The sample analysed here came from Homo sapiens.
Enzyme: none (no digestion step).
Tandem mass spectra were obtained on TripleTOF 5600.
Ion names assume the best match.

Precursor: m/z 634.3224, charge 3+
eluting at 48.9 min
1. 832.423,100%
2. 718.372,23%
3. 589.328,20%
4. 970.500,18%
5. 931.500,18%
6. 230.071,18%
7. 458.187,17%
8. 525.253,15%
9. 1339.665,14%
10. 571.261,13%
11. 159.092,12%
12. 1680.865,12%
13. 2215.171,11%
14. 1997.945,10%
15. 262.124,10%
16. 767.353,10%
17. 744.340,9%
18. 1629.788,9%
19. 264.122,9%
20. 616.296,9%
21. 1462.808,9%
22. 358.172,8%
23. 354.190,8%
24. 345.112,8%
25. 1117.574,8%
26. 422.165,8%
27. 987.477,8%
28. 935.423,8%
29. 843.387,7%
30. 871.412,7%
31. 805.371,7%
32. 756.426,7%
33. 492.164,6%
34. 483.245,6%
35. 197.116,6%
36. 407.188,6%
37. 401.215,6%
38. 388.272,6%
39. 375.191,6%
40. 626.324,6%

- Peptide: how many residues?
  A total of 16 residues.

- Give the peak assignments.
  y(3) (375.191); y(5) (589.328); y(6) (718.372); y(7) (832.423); y(8) (931.500); y(9) (1117.574); y(10)++ (616.296); b(2) (230.071); b(3) (345.112); b(4) (458.187); b(5) (571.261); b(8) (970.500); y(3)-NH3 (358.172); b(7)-NH3 (767.353); Imm-W (159.092)

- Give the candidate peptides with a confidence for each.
  NDDIIVNWVNETLREA
Probability correct: 0.99

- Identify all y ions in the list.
  y3, y5, y6, y7, y8, y9 and y10.

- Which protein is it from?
  Plastin-2 (LCP1, P13796), residues 517 to 532.